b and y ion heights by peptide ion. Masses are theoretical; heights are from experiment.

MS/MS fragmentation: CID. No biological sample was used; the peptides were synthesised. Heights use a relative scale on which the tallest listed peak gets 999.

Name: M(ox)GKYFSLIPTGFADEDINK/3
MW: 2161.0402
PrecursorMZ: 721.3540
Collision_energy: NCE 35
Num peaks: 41
245.137 1 y4++
261.156 12 y2
333.159 4 b3
365.665 6 b6++
367.172 4 y6++
374.240 10 y3
422.207 84 b7++
478.749 347 b8++
489.267 28 y4
496.222 15 b4
504.735 10 y9++
527.276 14 b9++
577.799 53 b10++
603.786 999 y11++
606.310 51 b11++
618.309 36 y5
643.291 14 b5
660.328 55 y12++
679.844 123 b12++
715.363 14 b13++
730.323 14 b6
733.336 87 y6
760.386 13 y14++
772.876 4 b14++
804.373 100 y7
837.398 45 b15++
843.407 248 b7
894.911 11 b16++
915.451 2 y16++
951.442 151 y8
951.453 151 b17++
956.491 952 b8
1008.463 105 y9
1008.475 105 b18++
1053.544 1 b9
1109.511 20 y10
1154.591 5 b10
1206.564 350 y11
1211.613 6 b11
1319.648 2 y12
1429.718 1 b13

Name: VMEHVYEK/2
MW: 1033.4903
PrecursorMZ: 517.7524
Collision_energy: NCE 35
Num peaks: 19
147.113 7 y1
231.116 150 b2
249.112 15 b4++
276.155 38 y2
338.177 31 y5++
360.159 49 b3
380.178 1 b6++
402.698 159 y6++
439.219 206 y3
444.700 3 b7++
468.218 530 y7++
497.218 93 b4
538.287 129 y4
596.286 144 b5
675.346 401 y5
759.349 94 b6
804.389 999 y6
888.392 230 b7
935.429 184 y7

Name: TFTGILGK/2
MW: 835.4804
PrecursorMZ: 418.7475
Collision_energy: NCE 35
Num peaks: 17
147.113 4 y1
204.134 40 y2
215.655 1 y4++
244.166 1 y5++
249.123 409 b2
294.689 5 y6++
317.218 46 y3
350.171 44 b3
368.224 15 y7++
407.193 2 b4
430.302 13 y4
487.324 131 y5
520.277 13 b5
588.372 999 y6
633.361 16 b6
690.382 4 b7
735.440 19 y7

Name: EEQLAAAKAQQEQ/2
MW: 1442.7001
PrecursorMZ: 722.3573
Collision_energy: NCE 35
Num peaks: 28
259.092 39 b2
276.119 103 y2
366.188 1 y6++
387.151 174 b3
404.178 210 y3
437.225 7 y8++
500.235 112 b4
520.772 10 b10++
529.285 17 y10++
532.236 130 y4
571.272 343 b5
584.801 124 b11++
593.315 162 y11++
603.273 436 y5
642.309 541 b6
649.323 530 b12++
713.346 570 b7
731.368 739 y6
802.405 999 y7
841.441 228 b8
873.442 930 y8
912.479 267 b9
944.480 527 y9
1040.537 599 b10
1057.564 120 y10
1168.596 471 b11
1185.622 9 y11
1297.638 306 b12

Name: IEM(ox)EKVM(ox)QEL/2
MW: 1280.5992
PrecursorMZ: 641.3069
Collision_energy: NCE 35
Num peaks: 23
243.134 315 b2
261.145 28 y2
324.157 18 b5++
382.205 107 y6++
389.203 123 y3
390.169 105 b3
447.209 22 b7++
511.238 201 b8++
519.212 212 b4
520.244 201 y8++
536.238 223 y4
575.760 999 b9++
584.765 284 y9++
635.307 8 y5
647.307 57 b5
746.375 201 b6
763.402 100 y6
892.444 135 y7
893.411 278 b7
1021.469 263 b8
1039.480 227 y8
1150.512 20 b9
1168.522 5 y9

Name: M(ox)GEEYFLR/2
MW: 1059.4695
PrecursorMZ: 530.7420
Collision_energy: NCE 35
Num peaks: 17
175.119 133 y1
205.064 237 b2
288.203 251 y2
299.671 5 y4++
334.107 390 b3
364.192 4 y5++
428.714 12 y6++
435.271 609 y3
457.224 5 y7++
463.149 216 b4
598.335 637 y4
626.213 118 b5
727.377 999 y5
773.281 65 b6
856.420 243 y6
886.365 112 b7
913.441 169 y7

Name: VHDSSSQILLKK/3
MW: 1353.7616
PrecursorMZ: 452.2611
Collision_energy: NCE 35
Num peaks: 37
138.108 3 y2++
147.113 51 y1
176.584 13 b3++
194.650 2 y3++
220.100 129 b4++
237.135 340 b2
251.192 53 y4++
263.616 2 b5++
275.208 69 y2
307.132 42 b6++
307.734 81 y5++
352.162 52 b3
371.162 91 b7++
371.763 91 y6++
388.292 290 y3
415.279 46 y7++
439.194 21 b4
458.795 20 y8++
484.246 60 b9++
501.376 583 y4
502.311 356 y9++
526.226 68 b5
540.788 18 b10++
559.824 999 y10++
604.835 16 b11++
613.258 158 b6
614.460 397 y5
628.354 385 y11++
741.316 299 b7
742.519 137 y6
829.551 10 y7
854.400 97 b8
916.583 8 y8
967.484 29 b9
1003.615 4 y9
1080.568 38 b10
1118.642 1 y10

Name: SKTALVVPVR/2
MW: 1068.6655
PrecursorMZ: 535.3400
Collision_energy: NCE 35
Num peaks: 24
175.119 43 y1
216.134 350 b2
251.155 6 b5++
274.187 11 y2
285.192 14 y5++
317.182 95 b3
350.224 5 b7++
371.240 312 y3
377.253 6 y7++
388.219 144 b4
398.750 20 b8++
448.284 19 b9++
470.309 568 y4
491.824 107 y9++
501.303 341 b5
569.377 688 y5
600.372 359 b6
682.461 425 y6
699.440 268 b7
753.498 518 y7
796.493 9 b8
854.546 999 y8
895.561 64 b9
982.641 1 y9

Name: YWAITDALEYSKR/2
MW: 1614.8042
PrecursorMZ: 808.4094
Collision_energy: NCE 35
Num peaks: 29
303.214 74 y2
350.150 419 b2
390.246 108 y3
398.222 27 y6++
421.187 406 b3
491.254 25 y8++
534.271 102 b4
541.777 48 y9++
553.309 282 y4
598.320 213 y10++
633.838 560 y11++
635.319 126 b5
682.352 341 y5
721.354 38 b12++
726.878 182 y12++
750.346 214 b6
795.436 302 y6
821.383 34 b7
866.473 409 y7
934.467 42 b8
981.500 386 y8
1063.510 72 b9
1082.548 999 y9
1195.632 338 y10
1226.573 45 b10
1266.669 408 y11
1313.605 10 b11
1441.700 30 b12
1452.748 10 y12